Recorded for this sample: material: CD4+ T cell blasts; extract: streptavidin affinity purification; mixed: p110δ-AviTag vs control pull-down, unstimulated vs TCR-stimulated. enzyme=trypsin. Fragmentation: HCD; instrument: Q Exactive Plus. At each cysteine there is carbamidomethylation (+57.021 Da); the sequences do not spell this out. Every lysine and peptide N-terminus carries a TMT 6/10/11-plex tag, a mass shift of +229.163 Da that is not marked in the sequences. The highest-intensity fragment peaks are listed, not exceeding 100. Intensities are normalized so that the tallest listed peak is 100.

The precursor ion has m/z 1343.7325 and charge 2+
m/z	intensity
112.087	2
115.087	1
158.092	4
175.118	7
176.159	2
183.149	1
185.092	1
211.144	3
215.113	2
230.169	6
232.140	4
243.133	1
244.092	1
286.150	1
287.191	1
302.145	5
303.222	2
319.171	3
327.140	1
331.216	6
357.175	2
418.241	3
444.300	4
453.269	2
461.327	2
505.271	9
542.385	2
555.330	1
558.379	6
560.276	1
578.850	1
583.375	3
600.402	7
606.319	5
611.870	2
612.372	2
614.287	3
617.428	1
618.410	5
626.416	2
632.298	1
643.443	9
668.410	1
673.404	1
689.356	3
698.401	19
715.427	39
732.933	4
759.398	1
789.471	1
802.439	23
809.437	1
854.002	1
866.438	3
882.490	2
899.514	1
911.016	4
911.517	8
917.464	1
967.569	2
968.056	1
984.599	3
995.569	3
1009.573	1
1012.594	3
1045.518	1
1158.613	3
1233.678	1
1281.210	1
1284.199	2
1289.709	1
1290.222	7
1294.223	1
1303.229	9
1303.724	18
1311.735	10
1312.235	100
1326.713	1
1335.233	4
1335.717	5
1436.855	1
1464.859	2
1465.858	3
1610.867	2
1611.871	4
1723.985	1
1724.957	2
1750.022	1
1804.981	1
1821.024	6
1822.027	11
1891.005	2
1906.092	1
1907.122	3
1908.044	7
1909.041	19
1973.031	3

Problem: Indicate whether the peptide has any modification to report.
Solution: Yes, it is modified: oxidation on M16.

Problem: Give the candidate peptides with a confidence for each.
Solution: TLRDPSLPLLELQDIM[+15.9949]TSVSGR, 99%

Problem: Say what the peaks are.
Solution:
112.09,imm R-17
158.09,y1-17
175.12,y1
215.11,y2-17
230.17,tag ion
232.14,y2
302.15,y3-17
303.22,a1
319.17,y3
331.22,b1
357.18,int. LQD
418.24,y4
444.30,b2
453.27,int. PLLE
505.27,y5
583.38,b3-17
600.40,b3
606.32,y6
689.36,y7-64
698.40,b4-17
715.43,b4
732.93,b11^2
789.47,b12^2
802.44,y8-64
866.44,y8
882.49,b6-17
899.51,b6
911.02,b14^2
911.52,b14^2 M+1
917.46,y9-64
984.60,a7
995.57,b7-17
1012.59,b7
1045.52,y10-64
1158.61,y11-64
1311.74,precursor-64^2
1436.86,a11
1464.86,b11
1465.86,b11 M+1
1610.87,y15-64
1821.02,b14
1822.03,b14 M+1
1908.04,y18-64

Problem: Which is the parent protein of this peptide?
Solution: Acetyl-CoA carboxylase 1 (Acaca, Q5SWU9), residues 887 to 908.

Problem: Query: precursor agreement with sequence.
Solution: With a calculated m/z of 1343.7360, the error comes to -2.6 ppm.